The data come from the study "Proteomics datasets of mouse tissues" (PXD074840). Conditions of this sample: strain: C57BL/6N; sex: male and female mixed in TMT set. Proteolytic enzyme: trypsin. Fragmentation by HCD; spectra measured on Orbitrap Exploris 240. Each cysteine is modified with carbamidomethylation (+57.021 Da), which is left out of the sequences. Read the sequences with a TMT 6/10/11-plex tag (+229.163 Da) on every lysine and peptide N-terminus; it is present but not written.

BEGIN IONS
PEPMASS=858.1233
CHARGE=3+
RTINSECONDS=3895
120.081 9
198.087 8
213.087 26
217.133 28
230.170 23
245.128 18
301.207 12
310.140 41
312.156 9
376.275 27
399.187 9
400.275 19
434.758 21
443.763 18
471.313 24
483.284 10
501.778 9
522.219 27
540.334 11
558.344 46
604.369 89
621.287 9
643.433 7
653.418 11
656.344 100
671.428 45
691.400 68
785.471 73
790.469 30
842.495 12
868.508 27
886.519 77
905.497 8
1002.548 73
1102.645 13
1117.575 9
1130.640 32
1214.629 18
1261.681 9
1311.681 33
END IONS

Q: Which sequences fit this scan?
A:
* AVASLNTPFMPPDPDVSPMK [99%]

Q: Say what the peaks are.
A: immonium F at 120.08; internal-PD at 213.09; internal-PF-28 at 217.13; cleaved tag at 230.17; internal-PF at 245.13; b1 at 301.21; internal-PPD at 310.14; internal-PDV at 312.16; y1 at 376.28; internal-PDVS at 399.19; b2 at 400.28; b3 at 471.31; y7^2 at 501.78; internal-PPDPD at 522.22; b4-18 at 540.33; b4 at 558.34; y3 at 604.37; internal-PPDPDV at 621.29; a5 at 643.43; b5-18 at 653.42; y10^2 at 656.34; b5 at 671.43; y4 at 691.40; b6 at 785.47; y5 at 790.47; b7-18 at 868.51; b7 at 886.52; y6 at 905.50; y7 at 1002.55; a9 at 1102.65; y8 at 1117.58; b9 at 1130.64; y9 at 1214.63; b10 at 1261.68; y10 at 1311.68

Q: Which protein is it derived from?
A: Bifunctional epoxide hydrolase 2 (Ephx2, P34914), residues 352 to 371.

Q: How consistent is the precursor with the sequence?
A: Taking 858.1234 as the calculated m/z, the error equals -0.1 ppm.

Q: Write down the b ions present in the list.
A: b1, b2, b3, b4, b5, b6, b7, b9 and b10.